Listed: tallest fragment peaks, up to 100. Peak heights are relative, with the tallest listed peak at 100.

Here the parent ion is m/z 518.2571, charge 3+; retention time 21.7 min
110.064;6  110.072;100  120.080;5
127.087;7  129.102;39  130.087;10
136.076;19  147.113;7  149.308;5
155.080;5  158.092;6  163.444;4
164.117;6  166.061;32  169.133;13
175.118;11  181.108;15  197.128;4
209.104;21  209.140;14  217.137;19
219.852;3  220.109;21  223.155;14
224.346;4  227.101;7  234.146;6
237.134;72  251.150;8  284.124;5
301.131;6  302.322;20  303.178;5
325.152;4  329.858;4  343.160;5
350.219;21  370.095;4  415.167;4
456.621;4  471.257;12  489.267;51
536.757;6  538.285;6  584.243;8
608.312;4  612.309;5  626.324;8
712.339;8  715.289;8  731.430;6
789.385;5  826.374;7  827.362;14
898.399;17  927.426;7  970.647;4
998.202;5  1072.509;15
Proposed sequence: VHIMGPEYHPGTSK - very strong
PTMs: none; Formula: C69H105N19O20S; Error: -0.6 ppm; Bond coverage: 9 of 13; Observed mass: 1551.749 Da; Residues the ladder does not order: V1-H2, P6-E7, P10-T12
Peak identities: b2-H2O²⁺ at 110.06, imm(H) at 110.07, GP-CO internal at 127.09, y1-H2O at 129.10, y1-NH3 at 130.09, imm(Y) at 136.08, y1 at 147.11, GP internal at 155.08, a2 at 209.14, HI-CO internal at 223.16, PE internal at 227.10, y2 at 234.15, b2 at 237.13, HI internal at 251.15, GPE internal at 284.12, YH internal at 301.13, PGTS internal at 343.16, b3 at 350.22, MGPE internal at 415.17, y5-H2O at 471.26, y5 at 489.27, y10²⁺ at 536.76, b5 at 538.29, y6-H2O at 608.31, y6 at 626.32, y7 at 789.39, b8 at 927.43, y10 at 1072.51

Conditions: The sample material stems from Giardia duodenalis assemblage B. Sample conditions: strain: WBC6; material: trophozoites; genotype: wild type (untransfected); medium: modified TYI-S-33. For digestion, trypsin was used. The mass spectrometer used was Q Exactive HF, with HCD as the fragmentation method.